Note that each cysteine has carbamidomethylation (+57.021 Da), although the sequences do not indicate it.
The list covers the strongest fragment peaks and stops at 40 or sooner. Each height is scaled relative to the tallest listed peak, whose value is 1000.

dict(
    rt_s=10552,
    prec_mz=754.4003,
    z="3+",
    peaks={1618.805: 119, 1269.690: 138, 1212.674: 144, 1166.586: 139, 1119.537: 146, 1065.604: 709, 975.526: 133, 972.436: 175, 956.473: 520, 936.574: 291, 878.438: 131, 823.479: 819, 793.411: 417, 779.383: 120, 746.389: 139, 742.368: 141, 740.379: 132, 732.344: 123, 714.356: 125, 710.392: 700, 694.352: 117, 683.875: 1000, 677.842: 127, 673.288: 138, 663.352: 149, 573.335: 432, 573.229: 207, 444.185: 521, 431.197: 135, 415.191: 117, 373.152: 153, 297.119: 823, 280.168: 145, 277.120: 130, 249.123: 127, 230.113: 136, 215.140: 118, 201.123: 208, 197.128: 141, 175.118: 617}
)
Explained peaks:
* 175.118 = y1+ +R
* 573.335 = y5+
* 710.392 = y6+ +H
* 823.479 = y7+ +I
* 1065.604 = y9+ +EI
* 1212.674 = y10+ +F
* 1269.690 = y11+ +G
* 683.875 = y12++ +P
* 249.123 = int(FE-CO)
* 277.120 = int(FE)
Suggested sequence: [+42.0106]-AVYYNKNPGFEIIHGLLDR
Confidence in the match: very likely, 90%
Precursor error: +6.6 ppm; Protein match: Phenylalanine--tRNA ligase beta subunit (FARSB, Q9NSD9); Species: Homo sapiens; Order taken from the database: A1-N7, E11-I12, G15-D18

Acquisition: The sample analysed here came from Homo sapiens. Recorded for this sample: material: colon mucosal biopsy (sigmoid colon); clinical group: healthy; treatment: formalin-fixed paraffin-embedded; time: 30 min at room temperature before stabilization; method: label-free nanoLC-MS/MS, Q Exactive Plus, positive HCD. Fragmentation mode: HCD.